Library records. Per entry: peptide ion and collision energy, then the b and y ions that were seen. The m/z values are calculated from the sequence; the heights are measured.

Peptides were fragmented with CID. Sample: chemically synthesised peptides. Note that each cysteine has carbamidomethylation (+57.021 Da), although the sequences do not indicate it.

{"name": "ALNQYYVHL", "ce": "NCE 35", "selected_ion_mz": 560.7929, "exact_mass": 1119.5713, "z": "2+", "mz": [185.128, 269.161, 299.171, 368.229, 411.711, 427.230, 468.732, 495.246, 525.274, 531.293, 590.293, 694.356, 753.357, 822.414, 852.425, 936.457, 989.484], "relInt": [8, 14, 7, 11, 2, 12, 100, 17, 6, 47, 19, 51, 5, 18, 7, 43, 1], "ann": ["b2", "y2", "b3", "y3", "y6²⁺", "b4", "y7²⁺", "b8²⁺", "y8²⁺", "y4", "b5", "y5", "b6", "y6", "b7", "y7", "b8"]}

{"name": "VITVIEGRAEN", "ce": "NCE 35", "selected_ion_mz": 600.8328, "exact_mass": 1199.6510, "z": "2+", "mz": [213.160, 262.103, 314.207, 333.140, 394.698, 413.276, 434.766, 444.233, 470.285, 489.242, 494.757, 526.360, 534.806, 546.263, 551.299, 655.403, 675.306, 712.424, 788.390, 868.525, 887.458, 939.562, 988.506, 1068.605], "relInt": [11, 6, 11, 5, 3, 17, 4, 5, 19, 7, 11, 31, 100, 50, 7, 31, 31, 5, 31, 24, 11, 18, 25, 28], "ann": ["b2", "y2", "b3", "y3", "y7²⁺", "b4", "b8²⁺", "y8²⁺", "b9²⁺", "y4", "y9²⁺", "b5", "b10²⁺", "y5", "y10²⁺", "b6", "y6", "b7", "y7", "b8", "y8", "b9", "y9", "b10"]}

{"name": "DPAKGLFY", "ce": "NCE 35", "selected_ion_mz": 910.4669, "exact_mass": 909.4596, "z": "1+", "mz": [284.124, 412.219, 469.241, 582.325, 627.350, 698.387, 729.393, 795.440], "relInt": [3, 6, 3, 22, 14, 13, 52, 100], "ann": ["b3", "b4", "b5", "b6", "y5", "y6", "b7", "y7"]}

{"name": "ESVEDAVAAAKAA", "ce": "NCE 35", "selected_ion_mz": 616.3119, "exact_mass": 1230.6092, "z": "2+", "mz": [217.082, 251.653, 289.187, 316.150, 360.224, 394.219, 431.261, 445.193, 502.298, 508.275, 536.269, 551.791, 560.220, 571.788, 601.367, 631.257, 672.404, 730.325, 787.431, 801.362, 872.400, 916.473, 943.437, 1015.542, 1071.532], "relInt": [1, 2, 14, 2, 18, 2, 18, 3, 37, 6, 19, 1, 7, 100, 14, 3, 7, 13, 7, 8, 13, 7, 27, 4, 15], "ann": ["b2", "y6²⁺", "y3", "b3", "y4", "y9²⁺", "y5", "b4", "y6", "y11²⁺", "b11²⁺", "y12²⁺", "b5", "b12²⁺", "y7", "b6", "y8", "b7", "y9", "b8", "b9", "y10", "b10", "y11", "b11"]}

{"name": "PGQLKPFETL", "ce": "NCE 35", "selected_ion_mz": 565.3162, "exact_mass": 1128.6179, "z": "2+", "mz": [233.150, 283.140, 362.192, 384.724, 396.224, 449.245, 488.279, 499.769, 509.261, 516.790, 524.319, 606.313, 621.372, 734.408, 768.440, 847.492, 897.483, 975.551, 998.531, 1032.572], "relInt": [35, 56, 4, 2, 77, 12, 5, 92, 19, 1, 82, 100, 4, 44, 17, 30, 69, 9, 12, 13], "ann": ["y2", "b3", "y3", "b7²⁺", "b4", "b8²⁺", "y8²⁺", "b9²⁺", "y4", "y9²⁺", "b5", "y5", "b6", "y6", "b7", "y7", "b8", "y8", "b9", "y9"]}

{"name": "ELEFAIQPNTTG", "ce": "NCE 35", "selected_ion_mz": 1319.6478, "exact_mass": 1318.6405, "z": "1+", "mz": [489.230, 519.245, 590.282, 617.289, 703.366, 730.373, 801.410, 831.425, 928.477, 948.479, 1042.520, 1077.521, 1143.568, 1190.605, 1244.616], "relInt": [26, 3, 15, 28, 45, 11, 6, 100, 5, 9, 8, 5, 24, 2, 48], "ann": ["y5", "b4", "b5", "y6", "b6", "y7", "y8", "b7", "b8", "y9", "b9", "y10", "b10", "y11", "b11"]}

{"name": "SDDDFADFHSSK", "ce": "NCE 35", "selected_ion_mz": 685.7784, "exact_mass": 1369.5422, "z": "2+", "mz": [203.066, 234.145, 318.093, 321.177, 396.188, 433.120, 458.236, 469.722, 527.235, 569.210, 580.189, 584.749, 605.304, 642.262, 651.226, 720.331, 766.253, 791.368, 913.321, 938.437, 1050.380, 1053.464, 1137.412, 1168.491, 1224.444], "relInt": [4, 4, 12, 22, 1, 25, 21, 15, 23, 2, 22, 96, 48, 12, 13, 66, 18, 100, 8, 55, 28, 18, 9, 11, 6], "ann": ["b2", "y2", "b3", "y3", "y7²⁺", "b4", "y4", "y8²⁺", "y9²⁺", "b10²⁺", "b5", "y10²⁺", "y5", "y11²⁺", "b6", "y6", "b7", "y7", "b8", "y8", "b9", "y9", "b10", "y10", "b11"]}

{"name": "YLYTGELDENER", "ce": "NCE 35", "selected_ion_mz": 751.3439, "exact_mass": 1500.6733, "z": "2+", "mz": [277.155, 304.162, 418.204, 440.218, 531.739, 541.266, 547.247, 598.287, 613.270, 662.274, 669.812, 727.330, 775.358, 840.414, 904.401, 955.441, 961.422, 1062.470, 1084.483, 1198.526, 1225.533, 1327.569], "relInt": [23, 4, 8, 16, 3, 14, 17, 5, 100, 50, 4, 17, 43, 16, 22, 10, 84, 91, 4, 2, 68, 4], "ann": ["b2", "y2", "y3", "b3", "y9²⁺", "b4", "y4", "b5", "y10²⁺", "y5", "y11²⁺", "b6", "y6", "b7", "y7", "b8", "y8", "y9", "b9", "b10", "y10", "b11"]}

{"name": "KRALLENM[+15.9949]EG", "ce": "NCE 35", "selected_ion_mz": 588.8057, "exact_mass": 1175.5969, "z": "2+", "mz": [285.203, 352.117, 356.240, 413.251, 466.160, 469.325, 486.768, 524.758, 551.290, 582.409, 708.287, 711.451, 825.494, 892.408, 972.530, 1048.509], "relInt": [3, 13, 5, 5, 18, 24, 21, 5, 100, 26, 8, 55, 21, 8, 8, 11], "ann": ["b2", "y3", "b3", "b7²⁺", "y4", "b4", "b8²⁺", "y9²⁺", "b9²⁺", "b5", "y6", "b6", "b7", "y8", "b8", "y9"]}

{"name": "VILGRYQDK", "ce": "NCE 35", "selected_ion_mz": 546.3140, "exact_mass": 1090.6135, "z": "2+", "mz": [213.160, 262.140, 326.244, 383.696, 390.198, 440.238, 473.261, 496.780, 539.366, 553.262, 702.430, 709.363, 766.384, 830.488, 879.468, 945.515, 992.552], "relInt": [20, 8, 4, 3, 2, 84, 1, 38, 5, 2, 5, 3, 44, 21, 100, 39, 2], "ann": ["b2", "y2", "b3", "y6²⁺", "y3", "y7²⁺", "b8²⁺", "y8²⁺", "b5", "y4", "b6", "y5", "y6", "b7", "y7", "b8", "y8"]}

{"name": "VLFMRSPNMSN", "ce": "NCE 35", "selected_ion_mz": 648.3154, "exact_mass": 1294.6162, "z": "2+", "mz": [213.160, 220.093, 351.133, 360.228, 403.185, 465.176, 468.705, 473.252, 491.269, 538.773, 542.239, 562.229, 582.289, 598.781, 734.402, 831.455, 936.403, 1076.538, 1163.570], "relInt": [6, 16, 3, 44, 3, 3, 9, 9, 9, 38, 16, 19, 100, 25, 6, 9, 75, 53, 16], "ann": ["b2", "y2", "y3", "b3", "y7²⁺", "y4", "y8²⁺", "b8²⁺", "b4", "b9²⁺", "y9²⁺", "y5", "b10²⁺", "y10²⁺", "b6", "b7", "y8", "b9", "b10"]}

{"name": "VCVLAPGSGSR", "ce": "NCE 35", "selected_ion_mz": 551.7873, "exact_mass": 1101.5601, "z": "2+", "mz": [232.117, 260.106, 319.172, 359.175, 463.226, 472.259, 502.253, 543.296, 560.279, 631.316, 744.400, 784.402, 843.468], "relInt": [3, 25, 1, 28, 1, 23, 8, 61, 100, 43, 53, 2, 50], "ann": ["y5²⁺", "b2", "y3", "b3", "y5", "b4", "y10²⁺", "b5", "y6", "y7", "y8", "b8", "y9"]}